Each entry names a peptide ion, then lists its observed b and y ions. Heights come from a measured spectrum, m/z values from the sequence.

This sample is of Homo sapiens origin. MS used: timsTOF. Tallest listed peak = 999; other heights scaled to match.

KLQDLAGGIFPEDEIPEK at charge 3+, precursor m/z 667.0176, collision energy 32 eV
373.208,610 <y3>
392.222,263 <b8^2+>
478.732,999 <y8^2+>
485.272,290 <b4>
486.292,214 <y4>
552.266,255 <y9^2+>
598.356,145 <b5>
669.393,168 <b6>
701.348,206 <y13^2+>
726.414,248 <b7>
730.362,202 <y6>
783.436,343 <b8>
859.404,294 <y7>
896.520,614 <b9>
956.457,271 <y8>
1043.588,198 <b10>
1103.526,183 <y9>

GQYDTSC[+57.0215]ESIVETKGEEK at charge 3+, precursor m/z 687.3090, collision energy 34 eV
276.155,235 <y2>
346.185,511 <y6^2+>
349.151,353 <b3>
405.198,272 <y3>
460.240,661 <y8^2+>
462.219,452 <y4>
464.178,250 <b4>
516.782,400 <y9^2+>
560.298,323 <y10^2+>
565.225,187 <b5>
590.314,503 <y5>
624.820,375 <y11^2+>
652.257,162 <b6>
691.362,500 <y6>
704.835,327 <y12^2+>
748.351,220 <y13^2+>
798.875,459 <y14^2+>
812.288,246 <b7>
820.405,444 <y7>
856.388,643 <y15^2+>
919.473,206 <y8>
937.920,999 <y16^2+>
1032.557,209 <y9>
1119.589,88 <y10>
1248.632,198 <y11>
1408.662,129 <y12>

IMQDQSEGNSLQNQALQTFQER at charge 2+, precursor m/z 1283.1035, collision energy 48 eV
579.289,822 <y4>
680.336,999 <y5>
808.395,250 <y6>
921.479,905 <y7>
992.516,677 <y8>
1234.617,624 <y10>
1445.633,468 <b13>

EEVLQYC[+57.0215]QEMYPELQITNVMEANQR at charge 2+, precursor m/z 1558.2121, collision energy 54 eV
417.220,672 <y3>
488.258,627 <y4>
599.304,636 <b5>
617.300,872 <y5>
748.341,708 <y6>
762.367,799 <b6>
961.452,999 <y8>
1062.500,527 <y9>
1179.499,245 <b9>
1303.642,281 <y11>
1473.603,645 <b11>
1642.822,799 <y14>

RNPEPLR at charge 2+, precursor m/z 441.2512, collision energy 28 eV
368.204,538 <b3>
385.256,999 <y3>
497.247,429 <b4>
514.298,239 <y4>
594.299,282 <b5>
611.351,956 <y5>
707.383,820 <b6>
725.394,407 <y6>

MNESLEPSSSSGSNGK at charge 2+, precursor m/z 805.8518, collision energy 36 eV
246.091,343 <b2>
375.133,727 <b3>
405.209,361 <y4>
462.165,415 <b4>
462.231,201 <y5>
549.263,317 <y6>
575.249,187 <b5>
636.295,830 <y7>
704.292,437 <b6>
723.327,250 <y8>
801.345,285 <b7>
810.359,558 <y9>
907.412,999 <y10>
1036.454,482 <y11>
1149.473,290 <b11>
1149.538,290 <y12>
1236.570,299 <y13>
1293.526,161 <b13>
1365.613,129 <y14>
1407.569,352 <b14>

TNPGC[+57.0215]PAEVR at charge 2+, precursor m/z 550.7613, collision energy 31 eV
216.098,246 <b2>
274.187,671 <y2>
313.151,529 <b3>
370.172,502 <b4>
403.230,401 <y3>
474.267,192 <y4>
571.320,442 <y5>
731.350,584 <y6>
788.372,794 <y7>
885.425,999 <y8>
999.468,342 <y9>

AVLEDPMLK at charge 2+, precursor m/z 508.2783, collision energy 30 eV
260.197,631 <y2>
284.197,644 <b3>
391.237,480 <y3>
413.239,348 <b4>
488.290,946 <y4>
603.317,697 <y5>
625.319,342 <b6>
732.360,999 <y6>
845.444,657 <y7>